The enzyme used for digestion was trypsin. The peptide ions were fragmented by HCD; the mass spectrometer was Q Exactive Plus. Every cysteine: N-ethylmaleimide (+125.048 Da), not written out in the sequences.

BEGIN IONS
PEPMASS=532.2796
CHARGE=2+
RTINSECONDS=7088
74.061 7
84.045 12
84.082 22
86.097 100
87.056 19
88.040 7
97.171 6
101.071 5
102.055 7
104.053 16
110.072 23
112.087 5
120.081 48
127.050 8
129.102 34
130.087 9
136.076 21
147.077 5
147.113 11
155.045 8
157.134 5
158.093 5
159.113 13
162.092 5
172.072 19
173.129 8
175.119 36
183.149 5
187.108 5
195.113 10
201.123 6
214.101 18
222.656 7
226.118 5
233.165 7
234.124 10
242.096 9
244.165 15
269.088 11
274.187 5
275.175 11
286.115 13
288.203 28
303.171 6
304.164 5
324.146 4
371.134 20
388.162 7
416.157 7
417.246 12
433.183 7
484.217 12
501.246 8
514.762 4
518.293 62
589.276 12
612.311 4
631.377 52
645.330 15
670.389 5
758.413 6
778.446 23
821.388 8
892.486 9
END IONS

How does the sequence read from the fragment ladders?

Since the precursor at m/z 532.2796 has charge 2+, its neutral mass is 1062.545 Da.

Reading from the C-terminal end, the y series starts at water plus a proton (19.018):
y1 175.119: +156.101 = R
y2 288.203: +113.084 = L/I
y3 417.246: +129.043 = E
y4 518.293: +101.047 = T
y5 631.377: +113.084 = L/I
y6 778.446: +147.069 = F
y7 892.486: +114.040 = N
The whole peptide (MH+) lies 171.07 above the last y ion, matching a gap consistent with G + N

b ladder (N-terminus first), start = proton (1.007):
b2 172.072: +171.065 = a gap consistent with G + N
b3 286.115: +114.043 = N
b4 433.183: +147.068 = F

From these steps alone: {171.065}NFLTELR. L is written for L/I.

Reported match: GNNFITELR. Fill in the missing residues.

Gap 171.065 -> GN (171.064)
Whole peptide: calculated 1062.546 Da, measured 1062.545.

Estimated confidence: firm
Peak labels: 86.097 [immonium L/I], 518.293 [y4], 631.377 [y5], 120.081 [immonium F], 175.119 [y1], 288.203 [y2], 778.446 [y6], 87.056 [immonium N], 172.072 [b2], 286.115 [b3], 417.246 [y3], 84.045 [immonium E-18], 269.088 [b3-17], 892.486 [y7], 155.045 [b2-17], 74.061 [immonium T], 102.055 [immonium E], 416.157 [b4-17], 433.183 [b4], 112.087 [immonium R-17], 158.093 [y1-17]